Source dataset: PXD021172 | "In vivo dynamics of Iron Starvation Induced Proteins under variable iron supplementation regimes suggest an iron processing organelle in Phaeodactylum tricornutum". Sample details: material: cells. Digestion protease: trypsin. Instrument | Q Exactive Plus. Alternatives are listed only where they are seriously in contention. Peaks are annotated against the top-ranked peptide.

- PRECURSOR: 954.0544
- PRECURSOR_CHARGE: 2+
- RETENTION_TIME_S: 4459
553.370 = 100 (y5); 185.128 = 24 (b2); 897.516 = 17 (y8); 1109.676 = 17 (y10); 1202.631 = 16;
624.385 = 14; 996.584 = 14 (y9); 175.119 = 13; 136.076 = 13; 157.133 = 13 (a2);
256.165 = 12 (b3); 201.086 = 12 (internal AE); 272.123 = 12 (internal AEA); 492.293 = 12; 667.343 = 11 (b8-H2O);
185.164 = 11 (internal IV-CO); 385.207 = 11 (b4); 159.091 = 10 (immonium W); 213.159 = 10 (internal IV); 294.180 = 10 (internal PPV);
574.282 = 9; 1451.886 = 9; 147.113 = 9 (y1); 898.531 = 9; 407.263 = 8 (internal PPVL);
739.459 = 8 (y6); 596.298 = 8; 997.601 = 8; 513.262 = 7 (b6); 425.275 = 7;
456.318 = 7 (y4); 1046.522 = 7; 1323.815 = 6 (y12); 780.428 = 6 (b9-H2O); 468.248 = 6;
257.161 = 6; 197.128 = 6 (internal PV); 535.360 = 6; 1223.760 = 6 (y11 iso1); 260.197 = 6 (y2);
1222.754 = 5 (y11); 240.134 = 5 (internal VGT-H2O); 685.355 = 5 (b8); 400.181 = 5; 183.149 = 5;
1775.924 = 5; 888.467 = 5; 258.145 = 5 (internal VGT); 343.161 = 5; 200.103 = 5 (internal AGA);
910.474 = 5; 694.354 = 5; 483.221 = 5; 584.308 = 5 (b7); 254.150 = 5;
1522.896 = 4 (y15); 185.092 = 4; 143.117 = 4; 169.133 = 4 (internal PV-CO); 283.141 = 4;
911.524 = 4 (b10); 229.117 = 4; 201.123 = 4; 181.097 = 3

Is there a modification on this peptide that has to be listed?
Nope.

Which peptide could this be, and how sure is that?
- ALAEAGATIIVGTWPPVLK (confidence 0.99)

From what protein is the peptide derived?
Enoyl-[acyl-carrier-protein] reductase (NADH) (PTTT1_LOCUS28402, A0A8J9S8F9), residues 30 to 48.